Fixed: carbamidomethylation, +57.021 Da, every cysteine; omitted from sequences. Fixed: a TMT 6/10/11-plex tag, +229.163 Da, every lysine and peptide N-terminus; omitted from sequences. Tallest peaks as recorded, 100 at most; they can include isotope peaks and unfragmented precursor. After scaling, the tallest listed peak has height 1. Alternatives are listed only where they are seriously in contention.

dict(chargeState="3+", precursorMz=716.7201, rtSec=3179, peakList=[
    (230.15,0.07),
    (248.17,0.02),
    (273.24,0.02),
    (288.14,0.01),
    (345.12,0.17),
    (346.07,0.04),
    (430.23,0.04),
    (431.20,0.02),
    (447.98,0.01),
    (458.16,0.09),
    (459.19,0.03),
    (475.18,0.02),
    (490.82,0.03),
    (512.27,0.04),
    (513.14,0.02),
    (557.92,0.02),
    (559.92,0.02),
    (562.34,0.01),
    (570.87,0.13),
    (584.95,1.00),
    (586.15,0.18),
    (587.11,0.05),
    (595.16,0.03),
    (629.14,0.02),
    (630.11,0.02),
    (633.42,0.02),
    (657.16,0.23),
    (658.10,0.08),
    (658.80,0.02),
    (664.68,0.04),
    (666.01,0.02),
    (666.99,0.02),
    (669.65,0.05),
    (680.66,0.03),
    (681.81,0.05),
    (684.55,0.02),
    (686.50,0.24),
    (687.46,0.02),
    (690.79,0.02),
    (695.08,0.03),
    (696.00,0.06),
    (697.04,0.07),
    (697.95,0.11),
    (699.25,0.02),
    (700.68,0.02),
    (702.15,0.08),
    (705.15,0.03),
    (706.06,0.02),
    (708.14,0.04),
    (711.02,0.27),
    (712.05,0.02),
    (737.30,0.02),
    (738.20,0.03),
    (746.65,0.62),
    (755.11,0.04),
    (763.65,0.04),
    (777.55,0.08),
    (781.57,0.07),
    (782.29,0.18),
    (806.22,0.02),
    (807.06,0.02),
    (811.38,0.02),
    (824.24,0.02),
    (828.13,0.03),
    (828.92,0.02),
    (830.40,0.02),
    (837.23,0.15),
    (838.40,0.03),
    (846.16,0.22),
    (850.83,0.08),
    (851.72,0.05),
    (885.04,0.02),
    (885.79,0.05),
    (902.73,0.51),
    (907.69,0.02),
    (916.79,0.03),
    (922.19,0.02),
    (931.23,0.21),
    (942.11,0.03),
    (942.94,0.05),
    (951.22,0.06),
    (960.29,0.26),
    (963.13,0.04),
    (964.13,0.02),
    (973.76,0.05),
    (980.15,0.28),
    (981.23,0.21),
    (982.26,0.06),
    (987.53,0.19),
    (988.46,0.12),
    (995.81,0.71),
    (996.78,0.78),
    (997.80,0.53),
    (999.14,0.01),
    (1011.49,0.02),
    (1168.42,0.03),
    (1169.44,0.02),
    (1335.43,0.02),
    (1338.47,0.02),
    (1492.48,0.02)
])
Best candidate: DIQAPGKPQCFCLR (0.99)
Mods: only the fixed ones; Elemental formula: C88[13C]8H156N24[15N]2O25S2; Error: -0.0 ppm; Backbone bonds with an ion: 13 of 13; Protein's organism: Mus musculus; Residues the ladder does not order: none
Peak annotations: b7²⁺ 584.95; y10²⁺ 746.65; y13²⁺ 902.73; y7 980.15; b4 657.16; y12²⁺ 846.16; b12²⁺ 931.23; y7 isotope 981.23; b13²⁺ 987.53; y11²⁺ 782.29; b1 345.12; y12-NH3²⁺ or y12-H2O²⁺ 837.23; y9²⁺ 697.95; b2 458.16; b10²⁺ 777.55; b11²⁺ 850.83; b4 isotope 658.10; y5 755.11; b7 1168.42; y4 595.16; y7²⁺ 490.82; b2 isotope 459.19; b6 811.38; b8²⁺ 633.42; b7 isotope 1169.44

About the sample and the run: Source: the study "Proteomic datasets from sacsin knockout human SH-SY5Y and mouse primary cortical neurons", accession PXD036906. Species sampled: Mus musculus. Protease: trypsin. The technique used to fragment the peptides was CID. The fragment scans are low resolution (about ±0.5 m/z).